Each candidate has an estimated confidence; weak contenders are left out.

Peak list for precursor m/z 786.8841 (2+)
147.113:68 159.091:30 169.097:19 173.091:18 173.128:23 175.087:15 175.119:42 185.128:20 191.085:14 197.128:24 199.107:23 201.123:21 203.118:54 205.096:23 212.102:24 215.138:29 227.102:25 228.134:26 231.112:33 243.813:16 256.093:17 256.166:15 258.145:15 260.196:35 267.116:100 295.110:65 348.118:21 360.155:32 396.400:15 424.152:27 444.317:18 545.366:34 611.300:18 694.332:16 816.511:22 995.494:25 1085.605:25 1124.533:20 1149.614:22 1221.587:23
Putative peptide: M[Oxidation]FEGEM[Oxidation]ASLTAILK
Confidence: 99%
Modified residues: oxidation on M1 and oxidation on M6; Mass error: -2.5 ppm; Protein: Ketosamine-3-kinase (FN3KRP, Q9HA64); Position in protein: 51-64; Species: Homo sapiens; Observed mass: 1571.754 Da; Order not shown by the fragments: M1-F2, G4-M6, A7-L9, A11-I12
Annotated peaks: 147.113 is y1, 231.112 is b2-CH4SO, 260.196 is y2, 267.116 is a2, 295.110 is b2, 360.155 is b3-CH4SO, 424.152 is b3, 444.317 is y4, 545.366 is y5, 816.511 is y8, 1149.614 is y11

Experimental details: Sample source (organism): Homo sapiens. Digested with trypsin. Measured on Q Exactive HF. The peak lists were processed by MaxQuant, which moves fragments of known charge to their 1+ m/z.